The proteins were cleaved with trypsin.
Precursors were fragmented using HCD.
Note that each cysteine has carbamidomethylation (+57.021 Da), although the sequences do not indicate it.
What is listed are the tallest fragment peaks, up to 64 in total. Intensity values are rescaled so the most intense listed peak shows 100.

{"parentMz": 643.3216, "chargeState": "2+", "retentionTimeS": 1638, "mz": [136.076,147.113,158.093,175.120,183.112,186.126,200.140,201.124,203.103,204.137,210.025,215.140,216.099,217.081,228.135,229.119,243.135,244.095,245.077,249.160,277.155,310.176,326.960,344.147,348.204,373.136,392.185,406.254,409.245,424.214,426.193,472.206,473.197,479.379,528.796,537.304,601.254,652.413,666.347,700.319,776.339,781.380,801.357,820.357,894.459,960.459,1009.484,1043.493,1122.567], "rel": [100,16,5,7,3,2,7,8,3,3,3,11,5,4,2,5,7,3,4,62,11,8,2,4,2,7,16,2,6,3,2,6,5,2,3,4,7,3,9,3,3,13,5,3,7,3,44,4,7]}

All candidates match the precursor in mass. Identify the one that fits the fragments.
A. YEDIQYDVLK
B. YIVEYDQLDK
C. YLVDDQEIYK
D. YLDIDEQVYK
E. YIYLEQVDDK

Option D: YLDIDEQVYK.

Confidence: 99%
Fragment matches: {"136.076": "Imm-Y", "147.113": "y1", "200.140": "QV-CO internal", "201.124": "LD-CO internal", "217.081": "DE-CO internal", "228.135": "QV internal", "229.119": "LD internal", "245.077": "DE internal", "249.160": "a2", "277.155": "b2", "310.176": "y2", "344.147": "DID internal", "373.136": "DEQ internal", "392.185": "b3", "409.245": "y3", "472.206": "DEQV internal", "537.304": "y4", "666.347": "y5", "781.380": "y6", "894.459": "y7", "1009.484": "y8", "1122.567": "y9"}